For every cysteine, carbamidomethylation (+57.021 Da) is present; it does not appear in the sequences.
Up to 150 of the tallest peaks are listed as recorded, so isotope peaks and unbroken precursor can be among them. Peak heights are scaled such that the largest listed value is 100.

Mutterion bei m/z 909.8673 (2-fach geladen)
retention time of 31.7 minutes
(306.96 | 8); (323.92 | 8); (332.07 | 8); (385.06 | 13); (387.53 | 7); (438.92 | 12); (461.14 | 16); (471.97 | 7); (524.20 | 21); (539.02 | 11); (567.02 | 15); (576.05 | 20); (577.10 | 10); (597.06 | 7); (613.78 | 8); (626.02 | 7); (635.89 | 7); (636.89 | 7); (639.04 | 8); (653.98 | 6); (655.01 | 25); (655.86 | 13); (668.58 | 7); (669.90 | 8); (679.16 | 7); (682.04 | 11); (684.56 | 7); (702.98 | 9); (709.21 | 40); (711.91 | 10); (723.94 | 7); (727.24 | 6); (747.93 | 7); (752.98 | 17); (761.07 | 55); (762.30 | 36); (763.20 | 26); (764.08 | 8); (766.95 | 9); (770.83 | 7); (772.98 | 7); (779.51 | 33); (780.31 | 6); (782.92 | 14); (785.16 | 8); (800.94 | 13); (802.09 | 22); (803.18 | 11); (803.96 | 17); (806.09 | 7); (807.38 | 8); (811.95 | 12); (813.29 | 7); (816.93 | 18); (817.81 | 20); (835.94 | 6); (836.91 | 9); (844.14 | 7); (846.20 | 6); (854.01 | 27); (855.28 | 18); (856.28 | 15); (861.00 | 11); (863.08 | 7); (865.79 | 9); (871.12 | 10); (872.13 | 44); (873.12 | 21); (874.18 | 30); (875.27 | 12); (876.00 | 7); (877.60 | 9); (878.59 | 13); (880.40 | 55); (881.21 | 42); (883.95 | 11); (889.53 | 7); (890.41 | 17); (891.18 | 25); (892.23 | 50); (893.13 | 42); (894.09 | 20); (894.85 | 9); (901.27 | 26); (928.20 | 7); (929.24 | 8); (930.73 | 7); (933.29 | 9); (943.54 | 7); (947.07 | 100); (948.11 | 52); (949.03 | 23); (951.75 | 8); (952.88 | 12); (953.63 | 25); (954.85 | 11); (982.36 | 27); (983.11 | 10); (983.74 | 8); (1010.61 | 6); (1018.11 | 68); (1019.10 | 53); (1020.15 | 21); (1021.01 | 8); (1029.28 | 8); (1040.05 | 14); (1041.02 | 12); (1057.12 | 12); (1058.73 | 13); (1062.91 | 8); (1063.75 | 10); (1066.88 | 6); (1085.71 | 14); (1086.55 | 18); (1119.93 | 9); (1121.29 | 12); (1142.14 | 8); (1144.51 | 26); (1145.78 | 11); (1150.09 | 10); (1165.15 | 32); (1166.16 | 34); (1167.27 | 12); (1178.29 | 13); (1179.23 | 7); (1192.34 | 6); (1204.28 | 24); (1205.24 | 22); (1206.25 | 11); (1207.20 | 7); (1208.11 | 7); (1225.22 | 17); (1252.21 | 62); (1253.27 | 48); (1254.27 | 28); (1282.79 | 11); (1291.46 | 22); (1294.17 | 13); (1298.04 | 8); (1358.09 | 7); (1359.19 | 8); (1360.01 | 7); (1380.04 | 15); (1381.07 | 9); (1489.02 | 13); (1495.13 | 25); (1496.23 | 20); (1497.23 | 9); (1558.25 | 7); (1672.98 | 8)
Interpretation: YCDGASFAGEGQDEANK, 99%
Chemical formula: C74H107N21O31S; Mass error: +2.1 ppm; Backbone bonds with an ion: 11 of 16; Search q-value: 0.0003; Measured neutral mass: 1817.720 Da
Ion assignments:
- y_9, 947.07
- y_10, 1018.11
- y_12, 1252.21
- y_7, 761.07
- y_10 13C, 1019.10
- y_9 13C, 948.11
- y_12 13C, 1253.27
- b_8, 872.13
- y_11, 1165.15
- b_8-18, 854.01
- b_8 13C, 873.12
- y_5, 576.05
- b_12-18, 1225.22
- y_4, 461.14
- b_5, 567.02
- b_7-18, 782.92
- b_10-18, 1040.05
- b_7, 800.94
- b_3, 438.92
- y_5 13C, 577.10
- y_3, 332.07
- b_2, 323.92
- b_9 or y_9-18, 929.24
- b_15, 1558.25
- a_8, 844.14
- a_6, 626.02
- b_13, 1358.09
- a_7, 772.98
- b_6-18, 635.89
- b_6, 653.98

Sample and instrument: The protease here was trypsin. MS/MS fragmentation: CID. The fragment scans are low resolution (about ±0.5 m/z).